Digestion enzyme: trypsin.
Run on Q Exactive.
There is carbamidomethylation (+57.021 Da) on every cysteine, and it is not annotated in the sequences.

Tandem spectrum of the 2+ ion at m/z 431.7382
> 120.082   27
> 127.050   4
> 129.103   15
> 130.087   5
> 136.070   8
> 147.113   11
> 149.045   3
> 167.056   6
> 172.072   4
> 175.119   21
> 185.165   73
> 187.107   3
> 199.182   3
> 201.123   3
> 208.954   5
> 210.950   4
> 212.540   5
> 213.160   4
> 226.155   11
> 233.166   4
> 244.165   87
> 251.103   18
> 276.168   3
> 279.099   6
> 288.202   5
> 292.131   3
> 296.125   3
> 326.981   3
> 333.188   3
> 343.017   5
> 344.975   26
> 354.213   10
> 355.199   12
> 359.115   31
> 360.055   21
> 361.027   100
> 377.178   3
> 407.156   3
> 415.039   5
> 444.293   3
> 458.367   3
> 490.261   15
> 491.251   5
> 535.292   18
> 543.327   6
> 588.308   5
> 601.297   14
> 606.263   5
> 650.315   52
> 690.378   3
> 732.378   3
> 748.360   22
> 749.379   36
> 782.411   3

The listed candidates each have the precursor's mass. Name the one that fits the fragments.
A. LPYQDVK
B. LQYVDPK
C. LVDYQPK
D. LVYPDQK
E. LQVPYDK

Answer: C
The counts of b and y ions that match are 2 for A, 3 for B, 7 for C, 5 for D and 2 for E.

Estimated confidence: high
Peak annotations: y2 244.165, a2 185.165, y5 650.315, y6 749.379, y4 535.292, internal-DY-CO 251.103, y1-H2O 129.103, b5-H2O 601.297, y3-NH3 355.199, y2-H2O 226.155, y1 147.113, y3-H2O 354.213, internal-DY 279.099, y1-NH3 130.087, b4 491.251, b2 213.160, internal-YQ 292.131, internal-DYQ 407.156